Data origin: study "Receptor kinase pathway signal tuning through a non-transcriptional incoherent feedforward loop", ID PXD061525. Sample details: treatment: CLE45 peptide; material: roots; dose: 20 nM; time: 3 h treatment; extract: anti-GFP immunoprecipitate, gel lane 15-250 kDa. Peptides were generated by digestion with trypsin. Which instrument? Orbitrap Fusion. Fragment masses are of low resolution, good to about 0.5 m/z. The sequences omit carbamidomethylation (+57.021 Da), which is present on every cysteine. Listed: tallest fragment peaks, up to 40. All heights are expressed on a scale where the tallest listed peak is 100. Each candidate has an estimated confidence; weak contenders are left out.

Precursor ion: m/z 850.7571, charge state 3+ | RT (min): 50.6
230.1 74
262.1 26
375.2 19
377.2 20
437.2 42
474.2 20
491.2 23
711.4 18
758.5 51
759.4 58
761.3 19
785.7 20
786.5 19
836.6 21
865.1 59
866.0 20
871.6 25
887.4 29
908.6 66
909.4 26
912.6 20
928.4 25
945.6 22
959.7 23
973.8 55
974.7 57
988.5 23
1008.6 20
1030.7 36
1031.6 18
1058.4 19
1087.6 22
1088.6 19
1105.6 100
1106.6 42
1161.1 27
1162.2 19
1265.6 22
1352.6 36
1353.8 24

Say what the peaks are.
* 758.5 = y8
* 871.6 = y9
* 1008.6 = y10
* 1105.6 = y11
* 1265.6 = y12
* 1352.6 = y13
* 785.7 = y15^2
* 836.6 = y16^2
* 865.1 = y17^2
* 908.6 = y18^2
* 973.8 = y19^2
* 1030.7 = y20^2
* 1087.6 = y21^2
* 1161.1 = y22^2
* 230.1 = b2
* 377.2 = b3
* 491.2 = b4
* 474.2 = b4-NH3
* 1106.6 = y11 isotope
* 1353.8 = y13 isotope

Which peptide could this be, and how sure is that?
TQFNIMSGTSMSCPHISGLAGLLK
How sure: 99%

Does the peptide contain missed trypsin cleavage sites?
No missed cleavages.

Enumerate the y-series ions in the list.
y8, y9, y10, y11, y12, y13, y15, y16, y17, y18, y19, y20, y21 and y22.

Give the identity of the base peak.
m/z 1105.6 is due to y11, that is, the last 11 residues (PHISGLAGLLK), charge 1+.